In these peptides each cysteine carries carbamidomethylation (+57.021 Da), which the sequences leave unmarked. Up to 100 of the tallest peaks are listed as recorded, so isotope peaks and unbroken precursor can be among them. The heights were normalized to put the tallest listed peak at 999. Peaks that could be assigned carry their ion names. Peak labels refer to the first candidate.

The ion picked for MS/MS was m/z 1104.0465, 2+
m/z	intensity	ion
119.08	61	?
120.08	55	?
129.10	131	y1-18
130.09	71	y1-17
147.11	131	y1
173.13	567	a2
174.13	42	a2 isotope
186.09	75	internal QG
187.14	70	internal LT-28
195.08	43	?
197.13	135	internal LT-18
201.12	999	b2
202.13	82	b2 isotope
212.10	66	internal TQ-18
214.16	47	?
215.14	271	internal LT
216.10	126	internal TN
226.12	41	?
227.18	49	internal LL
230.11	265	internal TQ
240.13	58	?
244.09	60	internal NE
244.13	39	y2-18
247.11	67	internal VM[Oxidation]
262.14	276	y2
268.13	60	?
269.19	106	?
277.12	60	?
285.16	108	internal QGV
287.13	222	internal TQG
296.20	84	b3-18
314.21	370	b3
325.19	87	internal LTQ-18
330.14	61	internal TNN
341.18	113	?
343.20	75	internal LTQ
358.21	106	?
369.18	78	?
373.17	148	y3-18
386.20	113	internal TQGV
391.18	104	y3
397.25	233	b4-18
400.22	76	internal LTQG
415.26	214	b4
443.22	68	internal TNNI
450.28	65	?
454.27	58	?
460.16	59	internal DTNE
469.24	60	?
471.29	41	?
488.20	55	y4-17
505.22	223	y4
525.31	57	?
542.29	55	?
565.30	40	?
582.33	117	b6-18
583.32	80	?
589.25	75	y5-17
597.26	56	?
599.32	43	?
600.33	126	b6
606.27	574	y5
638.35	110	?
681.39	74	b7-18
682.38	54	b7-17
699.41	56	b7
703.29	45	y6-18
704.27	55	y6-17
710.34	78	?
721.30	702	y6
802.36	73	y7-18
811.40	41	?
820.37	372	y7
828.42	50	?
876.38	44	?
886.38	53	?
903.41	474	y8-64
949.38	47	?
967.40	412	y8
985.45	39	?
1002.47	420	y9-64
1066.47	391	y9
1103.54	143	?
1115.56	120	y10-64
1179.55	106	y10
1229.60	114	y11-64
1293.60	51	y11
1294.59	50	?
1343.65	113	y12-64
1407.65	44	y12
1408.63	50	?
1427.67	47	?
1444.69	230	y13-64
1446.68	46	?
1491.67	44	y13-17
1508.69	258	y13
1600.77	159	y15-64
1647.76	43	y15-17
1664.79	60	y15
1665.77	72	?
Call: SLLTQGVTNNIVM[Oxidation]VDTNEDK
Estimated confidence: very high
Modifications: oxidation on M13; Formula: C91H155N25O36S; Error: -0.1 ppm; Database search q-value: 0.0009; Source protein: L-lactate dehydrogenase (LOC118272480, A0A9R0EMB6); Taxon: Spodoptera frugiperda; Measured neutral mass: 2206.078 Da; Residues the ladder does not order: S1-L2

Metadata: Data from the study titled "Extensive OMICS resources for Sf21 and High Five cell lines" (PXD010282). Species in the dataset: Spodoptera frugiperda and Trichoplusia ni. Sample details: strain: Sf21; material: cells; extract: tryptic peptides, high pH reversed-phase prefractionated; method: MaxQuant Andromeda peak list, HCD FTMS. Digest: trypsin. The peak lists were processed by MaxQuant, which moves fragments of known charge to their 1+ m/z.